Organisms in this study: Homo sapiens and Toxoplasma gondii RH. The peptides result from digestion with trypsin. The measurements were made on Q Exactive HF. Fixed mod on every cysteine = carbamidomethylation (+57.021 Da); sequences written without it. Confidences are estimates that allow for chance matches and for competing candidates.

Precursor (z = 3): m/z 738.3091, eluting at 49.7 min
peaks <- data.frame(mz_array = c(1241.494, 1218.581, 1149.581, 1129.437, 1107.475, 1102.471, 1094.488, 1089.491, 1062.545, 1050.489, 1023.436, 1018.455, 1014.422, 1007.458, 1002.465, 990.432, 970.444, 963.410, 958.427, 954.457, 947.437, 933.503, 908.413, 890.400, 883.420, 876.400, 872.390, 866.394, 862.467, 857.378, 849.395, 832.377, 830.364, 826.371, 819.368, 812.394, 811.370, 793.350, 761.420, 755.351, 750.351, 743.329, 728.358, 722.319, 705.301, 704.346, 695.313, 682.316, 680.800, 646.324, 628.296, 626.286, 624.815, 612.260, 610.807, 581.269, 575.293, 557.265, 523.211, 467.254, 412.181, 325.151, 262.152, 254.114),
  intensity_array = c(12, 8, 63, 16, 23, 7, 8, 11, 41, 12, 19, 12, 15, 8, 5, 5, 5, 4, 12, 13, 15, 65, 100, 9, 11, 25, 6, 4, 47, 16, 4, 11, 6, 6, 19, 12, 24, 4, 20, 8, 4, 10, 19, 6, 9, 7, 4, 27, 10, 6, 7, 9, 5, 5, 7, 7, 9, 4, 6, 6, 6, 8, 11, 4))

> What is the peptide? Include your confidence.
KEGGGAGADNM(+15.99)DADPETFGDSR
ID confidence: 0.99

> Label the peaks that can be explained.
y8 at 908.413 | y6 at 682.316 | y7 at 811.370 | y9 at 1023.436 | b10 at 857.378 | y2 at 262.152 | b9 at 743.329 | y8-H2O at 890.400 | y10 at 1094.488 | y5 at 581.269 | b8 at 628.296 | b5-NH3 at 412.181 | b7 at 557.265 | y7-H2O at 793.350

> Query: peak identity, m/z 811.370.
m/z 811.370 is labelled y7, which refers to the last 7 residues (ETFGDSR), charge 1+.

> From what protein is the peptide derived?
T-complex protein 1 subunit gamma (BN1205_043850, B9Q045, Toxoplasma gondii), residues 533 to 554.

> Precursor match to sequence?
Calculated m/z 738.3064 implies an error of +3.6 ppm.

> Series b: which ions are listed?
b7, b8, b9 and b10.